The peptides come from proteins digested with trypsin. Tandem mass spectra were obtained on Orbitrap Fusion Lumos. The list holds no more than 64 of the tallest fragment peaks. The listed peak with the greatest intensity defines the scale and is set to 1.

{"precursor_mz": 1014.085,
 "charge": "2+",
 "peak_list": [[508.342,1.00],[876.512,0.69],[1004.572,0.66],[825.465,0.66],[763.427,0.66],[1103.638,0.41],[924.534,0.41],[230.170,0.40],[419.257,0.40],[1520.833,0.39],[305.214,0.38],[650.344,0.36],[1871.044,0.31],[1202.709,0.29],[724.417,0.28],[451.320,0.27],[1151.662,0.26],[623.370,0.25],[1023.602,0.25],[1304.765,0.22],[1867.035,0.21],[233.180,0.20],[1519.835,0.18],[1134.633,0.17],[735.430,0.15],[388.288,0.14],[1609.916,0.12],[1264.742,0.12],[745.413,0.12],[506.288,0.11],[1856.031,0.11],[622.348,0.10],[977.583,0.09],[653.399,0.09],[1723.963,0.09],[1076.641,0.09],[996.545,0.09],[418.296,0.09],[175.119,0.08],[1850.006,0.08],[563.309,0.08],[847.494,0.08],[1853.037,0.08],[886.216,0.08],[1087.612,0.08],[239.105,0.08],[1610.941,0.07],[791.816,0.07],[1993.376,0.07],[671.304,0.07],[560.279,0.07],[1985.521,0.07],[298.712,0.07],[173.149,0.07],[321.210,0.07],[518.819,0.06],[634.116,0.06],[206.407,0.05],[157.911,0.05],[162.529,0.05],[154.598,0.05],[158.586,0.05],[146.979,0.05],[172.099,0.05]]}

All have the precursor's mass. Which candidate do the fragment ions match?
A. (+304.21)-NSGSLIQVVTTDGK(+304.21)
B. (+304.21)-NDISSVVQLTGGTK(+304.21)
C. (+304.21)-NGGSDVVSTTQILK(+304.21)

(+304.21)-NSGSLIQVVTTDGK(+304.21), listed as A. Count of matched b and y ions: 19 for A, 2 for B and 2 for C.

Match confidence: high, 99%
Marked peaks: {"305.214": "tag ion", "419.257": "b1", "451.320": "y1", "506.288": "b2", "508.342": "y2", "563.309": "b3", "622.348": "a4", "623.370": "y3", "650.344": "b4", "724.417": "y4", "735.430": "a5", "745.413": "b5-H2O", "763.427": "b5", "825.465": "y5", "876.512": "b6", "924.534": "y6", "1004.572": "b7", "1023.602": "y7", "1103.638": "b8", "1134.633": "y8-NH3", "1151.662": "y8", "1202.709": "b9", "1264.742": "y9", "1519.835": "b12"}